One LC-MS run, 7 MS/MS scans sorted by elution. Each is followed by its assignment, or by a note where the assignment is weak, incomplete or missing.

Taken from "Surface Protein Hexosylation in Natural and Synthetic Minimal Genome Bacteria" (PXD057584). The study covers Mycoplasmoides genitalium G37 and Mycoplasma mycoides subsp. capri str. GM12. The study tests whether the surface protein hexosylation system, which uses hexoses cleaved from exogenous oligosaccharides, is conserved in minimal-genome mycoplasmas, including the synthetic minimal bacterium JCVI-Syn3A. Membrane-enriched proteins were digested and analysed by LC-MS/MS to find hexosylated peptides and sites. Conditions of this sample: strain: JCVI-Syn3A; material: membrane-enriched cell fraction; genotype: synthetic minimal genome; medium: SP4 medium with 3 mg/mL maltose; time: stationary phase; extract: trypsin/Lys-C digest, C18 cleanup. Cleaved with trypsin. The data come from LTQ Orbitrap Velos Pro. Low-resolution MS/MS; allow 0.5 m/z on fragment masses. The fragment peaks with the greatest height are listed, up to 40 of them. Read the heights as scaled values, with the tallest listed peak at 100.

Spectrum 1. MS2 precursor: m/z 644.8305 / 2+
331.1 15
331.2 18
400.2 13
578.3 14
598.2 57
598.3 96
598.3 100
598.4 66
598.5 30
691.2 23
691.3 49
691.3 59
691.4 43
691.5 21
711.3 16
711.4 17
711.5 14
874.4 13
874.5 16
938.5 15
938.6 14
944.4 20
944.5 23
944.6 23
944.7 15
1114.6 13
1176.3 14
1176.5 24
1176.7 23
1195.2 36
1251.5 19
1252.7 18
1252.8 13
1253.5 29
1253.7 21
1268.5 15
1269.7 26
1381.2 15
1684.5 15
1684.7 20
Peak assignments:
400.2 → y3
578.3 → b5
598.3 → y5
691.3 → b6
711.4 → y6
874.5 → y7
1114.6 → b10
Possible peptides: {"AVDEYIPTPQR": "99%"}
Formula: C57H89N15O19

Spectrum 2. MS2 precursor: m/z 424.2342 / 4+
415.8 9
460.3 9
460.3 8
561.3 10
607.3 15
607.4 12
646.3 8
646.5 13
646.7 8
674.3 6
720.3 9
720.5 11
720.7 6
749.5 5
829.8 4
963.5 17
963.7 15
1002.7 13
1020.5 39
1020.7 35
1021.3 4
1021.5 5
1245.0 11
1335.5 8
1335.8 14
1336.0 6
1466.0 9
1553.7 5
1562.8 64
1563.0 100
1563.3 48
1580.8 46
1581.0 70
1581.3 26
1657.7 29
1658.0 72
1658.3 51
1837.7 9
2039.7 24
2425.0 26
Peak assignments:
561.3 → b5
646.5 → a6
749.5 → y7
963.5 → y9
1002.7 → b10
1020.5 → y10
1335.8 → b13-H2O
1466.0 → y14-H2O
1581.0 → y15
Possible peptides: {"LPHVNIGTIGHVDHGK": "50%"}

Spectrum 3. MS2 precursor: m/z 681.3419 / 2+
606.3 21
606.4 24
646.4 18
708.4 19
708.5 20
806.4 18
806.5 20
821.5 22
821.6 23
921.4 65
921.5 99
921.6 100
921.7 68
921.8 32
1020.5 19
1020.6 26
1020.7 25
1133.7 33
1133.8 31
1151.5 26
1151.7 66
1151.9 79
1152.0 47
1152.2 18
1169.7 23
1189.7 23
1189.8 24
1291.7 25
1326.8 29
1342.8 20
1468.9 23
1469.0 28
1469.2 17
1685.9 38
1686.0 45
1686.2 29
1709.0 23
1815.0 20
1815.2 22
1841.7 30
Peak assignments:
606.4 → y5
806.5 → y7
921.6 → y8
1020.6 → y9
1133.7 → y10
1169.7 → b11-H2O
Possible peptides: {"IDLVDEAC(cam)ASIR": "85%"}
Formula: C56H96N16O21S

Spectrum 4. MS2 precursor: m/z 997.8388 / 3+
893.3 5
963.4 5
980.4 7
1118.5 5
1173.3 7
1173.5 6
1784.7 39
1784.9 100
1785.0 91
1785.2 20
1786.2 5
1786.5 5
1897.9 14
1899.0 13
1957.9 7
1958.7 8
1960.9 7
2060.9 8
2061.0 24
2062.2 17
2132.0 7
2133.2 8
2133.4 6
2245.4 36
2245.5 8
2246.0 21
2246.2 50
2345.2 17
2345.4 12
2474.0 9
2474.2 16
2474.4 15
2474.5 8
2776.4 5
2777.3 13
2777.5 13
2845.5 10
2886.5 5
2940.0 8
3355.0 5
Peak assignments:
893.3 → y16++
1173.3 → y21++
1784.9 → y16
1897.9 → y17
1899.0 → y17 13C
2061.0 → y18
2062.2 → y18 13C
2132.0 → y19
2133.2 → y19 13C
2246.0 → y20
2345.2 → y21
2474.2 → y22
2777.5 → y25
Possible peptides: {"LTN(deam)GMEVNAYIPGEGHNLQEHSVVLIR": "60%"}

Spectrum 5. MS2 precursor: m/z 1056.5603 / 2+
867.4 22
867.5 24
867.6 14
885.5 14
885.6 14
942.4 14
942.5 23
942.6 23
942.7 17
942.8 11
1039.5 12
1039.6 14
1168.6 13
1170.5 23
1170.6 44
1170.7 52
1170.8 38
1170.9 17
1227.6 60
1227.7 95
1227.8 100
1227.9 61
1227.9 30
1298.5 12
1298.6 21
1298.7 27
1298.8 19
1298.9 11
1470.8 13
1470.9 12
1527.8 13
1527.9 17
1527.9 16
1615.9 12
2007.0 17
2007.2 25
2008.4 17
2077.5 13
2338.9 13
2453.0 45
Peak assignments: no ion series assigned
Possible peptides: no peptide assigned

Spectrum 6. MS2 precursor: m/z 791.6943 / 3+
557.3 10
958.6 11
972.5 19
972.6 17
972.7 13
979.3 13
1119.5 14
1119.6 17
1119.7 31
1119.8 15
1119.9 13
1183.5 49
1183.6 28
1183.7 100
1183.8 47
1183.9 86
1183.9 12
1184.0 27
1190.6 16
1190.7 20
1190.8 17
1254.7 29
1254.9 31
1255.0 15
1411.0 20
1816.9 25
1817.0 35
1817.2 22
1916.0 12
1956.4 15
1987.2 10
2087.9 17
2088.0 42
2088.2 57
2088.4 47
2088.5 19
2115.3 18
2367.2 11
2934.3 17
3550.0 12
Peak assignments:
557.3 → b5
958.6 → y17++
972.5 → y7 or b10
1119.7 → b11
1183.7 → y9
1190.7 → b12
1254.9 → y10
1817.0 → y16
1916.0 → y17
1987.2 → y18
2088.2 → y19
Possible peptides: {"(cam)-DITAVGDEGGFAPNFEWAYEK": "30%"}

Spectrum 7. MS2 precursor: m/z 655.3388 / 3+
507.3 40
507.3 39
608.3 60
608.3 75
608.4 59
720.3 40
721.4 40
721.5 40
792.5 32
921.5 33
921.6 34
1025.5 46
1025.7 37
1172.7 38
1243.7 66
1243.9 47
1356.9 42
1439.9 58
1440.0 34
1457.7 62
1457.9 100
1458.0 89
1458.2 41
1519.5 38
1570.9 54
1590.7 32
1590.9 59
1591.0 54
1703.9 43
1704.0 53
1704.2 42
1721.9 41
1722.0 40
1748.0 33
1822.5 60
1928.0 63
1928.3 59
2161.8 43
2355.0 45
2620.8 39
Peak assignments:
507.3 → y4
608.3 → y5
721.5 → y6
792.5 → y7
921.6 → y8
1172.7 → b11
1243.7 → b12
1356.9 → b13
1457.9 → b14
1721.9 → y16
Possible peptides: {"NQIGTLSETVEAITMTQK": "90%"}
Formula: C82H142N22O31S